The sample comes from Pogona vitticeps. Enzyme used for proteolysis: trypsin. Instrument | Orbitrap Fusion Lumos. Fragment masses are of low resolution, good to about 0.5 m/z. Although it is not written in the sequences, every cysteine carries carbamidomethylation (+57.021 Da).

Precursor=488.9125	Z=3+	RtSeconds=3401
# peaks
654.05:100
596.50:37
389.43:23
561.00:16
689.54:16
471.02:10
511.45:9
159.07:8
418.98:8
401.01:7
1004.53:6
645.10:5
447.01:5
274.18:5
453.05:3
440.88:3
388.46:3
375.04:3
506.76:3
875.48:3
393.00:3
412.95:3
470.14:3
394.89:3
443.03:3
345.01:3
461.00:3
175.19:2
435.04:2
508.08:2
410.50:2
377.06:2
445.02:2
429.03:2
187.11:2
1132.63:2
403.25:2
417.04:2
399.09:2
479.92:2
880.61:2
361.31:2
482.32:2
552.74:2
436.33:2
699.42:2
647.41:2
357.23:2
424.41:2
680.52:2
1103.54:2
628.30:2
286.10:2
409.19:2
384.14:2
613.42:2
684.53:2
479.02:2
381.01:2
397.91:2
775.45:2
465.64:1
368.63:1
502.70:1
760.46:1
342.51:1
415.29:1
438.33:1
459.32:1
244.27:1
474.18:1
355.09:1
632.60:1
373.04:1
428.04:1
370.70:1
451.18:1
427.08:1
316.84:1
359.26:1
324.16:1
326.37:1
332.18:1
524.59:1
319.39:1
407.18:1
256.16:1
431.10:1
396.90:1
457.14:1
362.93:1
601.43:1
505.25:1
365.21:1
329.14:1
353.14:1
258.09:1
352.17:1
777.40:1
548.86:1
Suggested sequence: SADAVEDLRWFR, secure
Molecular formula: C65H97N19O20
Cleavages seen: 9 of 11
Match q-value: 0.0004
Taxon: Pogona vitticeps
Stretches of unproven order: L8-R9, W10-F11
Peak identities: {"y1": 175.19, "b3": 274.18, "y5++": 389.43, "y6++": 447.01, "y3": 508.08, "y7++": 511.45, "y8++": 561.00, "y9++": 596.50, "y10++": 654.05, "y11++": 689.54, "y6-NH3": 875.48, "y7-NH3": 1004.53}